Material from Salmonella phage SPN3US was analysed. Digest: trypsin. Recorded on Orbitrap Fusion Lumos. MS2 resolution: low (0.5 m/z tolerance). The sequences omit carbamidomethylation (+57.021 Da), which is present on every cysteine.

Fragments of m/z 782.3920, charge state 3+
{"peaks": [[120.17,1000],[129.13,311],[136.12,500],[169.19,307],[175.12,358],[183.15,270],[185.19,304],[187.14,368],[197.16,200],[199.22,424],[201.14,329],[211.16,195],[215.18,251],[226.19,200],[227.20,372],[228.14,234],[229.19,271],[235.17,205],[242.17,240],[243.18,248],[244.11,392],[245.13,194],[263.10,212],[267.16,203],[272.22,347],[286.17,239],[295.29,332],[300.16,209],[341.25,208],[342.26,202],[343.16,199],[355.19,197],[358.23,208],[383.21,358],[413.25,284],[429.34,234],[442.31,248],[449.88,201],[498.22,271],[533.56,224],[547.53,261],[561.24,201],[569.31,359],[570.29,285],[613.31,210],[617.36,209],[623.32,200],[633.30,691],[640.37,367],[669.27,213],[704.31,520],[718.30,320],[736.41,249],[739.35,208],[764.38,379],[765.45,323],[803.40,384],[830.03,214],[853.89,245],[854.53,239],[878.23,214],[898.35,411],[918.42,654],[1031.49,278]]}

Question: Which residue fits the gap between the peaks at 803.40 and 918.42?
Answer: The two peaks differ by 115.02; this matches aspartate (D), residue mass 115.03.

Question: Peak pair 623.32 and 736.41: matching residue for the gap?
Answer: Subtraction gives 113.09, which matches the residue mass of leucine or isoleucine (L/I) (113.08).

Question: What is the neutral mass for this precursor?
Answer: 2344.154 Da, the result of (m/z minus 1.00728) times 3.

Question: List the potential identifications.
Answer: FFLNTLLGM(+15.99)GGFIDVAGM(+15.99)ANPK (prob. 99%)

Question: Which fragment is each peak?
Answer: imm F 120.17, y1-H2O 129.13, y4 2+ 215.18, y2-H2O 226.19, y2 244.11, a2 267.16, y3 358.23, y4 429.34, b5 623.32, y6 633.30, y7 704.31, b6 736.41, y8 803.40, y9 918.42, y10 1031.49

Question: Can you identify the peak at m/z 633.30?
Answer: m/z 633.30 is y6: the last 6 residues (GMANPK), charge 1+.

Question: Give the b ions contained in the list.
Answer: b5 and b6.